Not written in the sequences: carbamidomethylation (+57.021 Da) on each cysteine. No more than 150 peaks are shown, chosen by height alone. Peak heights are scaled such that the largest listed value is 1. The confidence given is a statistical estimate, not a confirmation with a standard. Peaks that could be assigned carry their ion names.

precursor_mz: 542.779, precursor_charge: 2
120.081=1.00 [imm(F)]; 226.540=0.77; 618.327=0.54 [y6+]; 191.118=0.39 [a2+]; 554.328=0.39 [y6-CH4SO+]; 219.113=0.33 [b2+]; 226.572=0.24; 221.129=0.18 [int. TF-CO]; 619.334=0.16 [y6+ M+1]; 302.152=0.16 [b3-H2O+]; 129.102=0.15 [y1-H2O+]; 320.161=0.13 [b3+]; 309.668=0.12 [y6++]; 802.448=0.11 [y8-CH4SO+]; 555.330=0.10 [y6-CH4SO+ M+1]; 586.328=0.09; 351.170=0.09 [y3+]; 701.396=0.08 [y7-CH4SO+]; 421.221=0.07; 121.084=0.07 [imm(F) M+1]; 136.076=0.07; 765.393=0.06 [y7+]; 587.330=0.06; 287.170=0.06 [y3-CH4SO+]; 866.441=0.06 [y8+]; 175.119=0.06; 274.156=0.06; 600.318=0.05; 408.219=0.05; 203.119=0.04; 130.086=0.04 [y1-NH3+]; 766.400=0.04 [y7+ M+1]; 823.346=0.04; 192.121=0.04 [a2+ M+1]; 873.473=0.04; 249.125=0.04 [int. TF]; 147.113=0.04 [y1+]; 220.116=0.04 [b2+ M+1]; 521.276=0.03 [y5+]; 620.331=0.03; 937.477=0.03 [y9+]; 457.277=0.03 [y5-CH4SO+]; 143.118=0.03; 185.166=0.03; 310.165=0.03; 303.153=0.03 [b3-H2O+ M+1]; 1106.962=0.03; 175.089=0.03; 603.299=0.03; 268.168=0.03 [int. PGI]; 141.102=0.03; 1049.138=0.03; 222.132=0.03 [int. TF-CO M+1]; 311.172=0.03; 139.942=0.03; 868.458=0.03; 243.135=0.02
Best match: FATFPGIGM(ox)K
How sure: very high
Other contenders: n/a
Molecular formula: C51H77N11O13S; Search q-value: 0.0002

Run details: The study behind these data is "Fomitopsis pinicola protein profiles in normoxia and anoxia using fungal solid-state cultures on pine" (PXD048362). organism=Fomitopsis pinicola. The sample was digested using trypsin. Recorded on Orbitrap Exploris 480.